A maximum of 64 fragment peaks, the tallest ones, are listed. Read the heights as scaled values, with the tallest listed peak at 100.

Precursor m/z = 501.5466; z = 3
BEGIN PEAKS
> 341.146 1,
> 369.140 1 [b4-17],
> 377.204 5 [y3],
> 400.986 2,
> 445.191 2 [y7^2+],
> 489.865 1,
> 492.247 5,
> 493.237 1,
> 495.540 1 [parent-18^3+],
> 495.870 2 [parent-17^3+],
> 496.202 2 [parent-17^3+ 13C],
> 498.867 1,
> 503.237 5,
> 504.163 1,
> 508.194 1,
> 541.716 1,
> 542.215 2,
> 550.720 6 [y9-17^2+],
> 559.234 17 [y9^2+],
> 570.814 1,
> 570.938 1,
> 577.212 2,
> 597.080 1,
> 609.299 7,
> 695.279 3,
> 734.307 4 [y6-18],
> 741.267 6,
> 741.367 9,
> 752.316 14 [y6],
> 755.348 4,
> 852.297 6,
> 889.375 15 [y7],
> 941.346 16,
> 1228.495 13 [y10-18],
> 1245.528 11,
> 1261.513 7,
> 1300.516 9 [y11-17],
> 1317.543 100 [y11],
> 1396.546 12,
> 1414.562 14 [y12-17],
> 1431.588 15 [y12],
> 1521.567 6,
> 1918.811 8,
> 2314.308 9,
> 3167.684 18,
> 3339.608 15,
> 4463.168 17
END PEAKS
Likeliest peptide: ANAENNHEMDTEK
How sure: confident, 99%
Lower-ranked matches: -
Theoretical neutral mass: 1501.6103 Da
Error: +5.1 ppm
Cleavages seen: 6 of 12
From protein: Large ribosomal subunit protein uL22 (rplV, Q18CG1)
Protein's organism: Clostridioides difficile
Precursor neutral mass: 1501.618 Da
Order not shown by the fragments: A3-E4, E8-D10, T11-K13

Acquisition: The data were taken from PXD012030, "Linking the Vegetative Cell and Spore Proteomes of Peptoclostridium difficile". Organism(s): Clostridioides difficile 630. Experimental condition: strain: 630; method: 15N metabolic labelling; ZIC-HILIC fractionation; nanoLC FT-ICR MS/MS. Proteolysis was carried out with trypsin.